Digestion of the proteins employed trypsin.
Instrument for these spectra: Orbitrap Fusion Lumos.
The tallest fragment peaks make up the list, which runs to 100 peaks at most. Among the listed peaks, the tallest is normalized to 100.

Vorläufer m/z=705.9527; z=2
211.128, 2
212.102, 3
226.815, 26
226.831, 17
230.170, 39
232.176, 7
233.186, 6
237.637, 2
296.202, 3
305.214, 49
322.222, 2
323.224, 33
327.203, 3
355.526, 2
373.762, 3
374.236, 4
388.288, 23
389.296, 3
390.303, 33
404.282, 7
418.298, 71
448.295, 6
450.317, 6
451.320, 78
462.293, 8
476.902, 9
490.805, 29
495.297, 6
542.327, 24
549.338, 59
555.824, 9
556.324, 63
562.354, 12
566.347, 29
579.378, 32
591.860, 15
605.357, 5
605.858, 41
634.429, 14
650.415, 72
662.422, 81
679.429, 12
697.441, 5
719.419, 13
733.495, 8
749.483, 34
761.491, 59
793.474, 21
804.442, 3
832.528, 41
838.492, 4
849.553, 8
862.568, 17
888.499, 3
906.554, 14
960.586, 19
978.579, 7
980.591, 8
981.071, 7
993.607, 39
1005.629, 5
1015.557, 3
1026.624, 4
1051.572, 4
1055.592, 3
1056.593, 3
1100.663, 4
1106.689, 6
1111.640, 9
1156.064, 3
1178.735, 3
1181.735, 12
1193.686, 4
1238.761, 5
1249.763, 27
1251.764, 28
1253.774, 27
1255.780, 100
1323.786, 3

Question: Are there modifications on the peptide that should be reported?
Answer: Yes, namely a TMTpro tag on the N-terminus and a TMTpro tag on K7.

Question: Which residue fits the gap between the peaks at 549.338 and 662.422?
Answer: The spacing of 113.084 matches leucine or isoleucine (L/I), whose residue mass is 113.084.

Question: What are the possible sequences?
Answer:
1) (tmtpro)-IMLVAQK(tmtpro): near certain, 99%

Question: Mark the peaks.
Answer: {"662.422": "b3", "451.320": "y1", "650.415": "y3", "418.298": "b1", "761.491": "b4", "549.338": "b2", "305.214": "tag ion", "832.528": "b5", "993.607": "y6", "749.483": "y4", "390.303": "a1", "579.378": "y2", "960.586": "b6", "862.568": "y5", "634.429": "a3", "562.354": "y2-NH3", "733.495": "a4", "697.441": "precursor-NH3^2+"}